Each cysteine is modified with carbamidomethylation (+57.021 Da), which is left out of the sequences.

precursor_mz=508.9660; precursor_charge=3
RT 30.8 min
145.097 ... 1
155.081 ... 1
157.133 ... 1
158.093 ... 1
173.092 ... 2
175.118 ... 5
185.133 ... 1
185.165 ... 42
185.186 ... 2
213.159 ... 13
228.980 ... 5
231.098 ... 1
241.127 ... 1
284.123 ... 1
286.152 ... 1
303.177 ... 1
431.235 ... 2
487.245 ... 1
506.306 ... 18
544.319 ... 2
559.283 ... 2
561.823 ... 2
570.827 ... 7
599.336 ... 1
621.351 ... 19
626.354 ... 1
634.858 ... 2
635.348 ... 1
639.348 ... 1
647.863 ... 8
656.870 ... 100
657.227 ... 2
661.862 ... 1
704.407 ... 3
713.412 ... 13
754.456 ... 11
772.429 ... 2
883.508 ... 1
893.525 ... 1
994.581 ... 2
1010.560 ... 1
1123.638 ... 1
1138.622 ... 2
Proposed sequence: VIATETRPLLQGAR (99%)
Modifications: none
Chemical formula: C66H117N21O20
Bond coverage: 10 of 13
Observed mass: 1523.876 Da
Fragment annotation: {"145.097": "int AT-28", "155.081": "int AT-18", "158.093": "y1-17", "173.092": "int AT", "175.118": "y1", "185.165": "a2", "213.159": "b2", "231.098": "int TE", "286.152": "y3-17", "303.177": "y3", "431.235": "y4", "506.306": "y9^2", "544.319": "y5", "561.823": "y10-18^2", "570.827": "y10^2", "621.351": "y11^2", "647.863": "y12-18^2", "656.870": "y12^2", "704.407": "y13-18^2", "713.412": "y13^2", "754.456": "y7", "893.525": "y8-17", "994.581": "y9-17"}

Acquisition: Sample conditions: organism: Metallosphaera javensis; material: whole cells; treatment: none (host monoculture). Cleaved with trypsin. Run on Orbitrap Exploris 480, fragmented with HCD.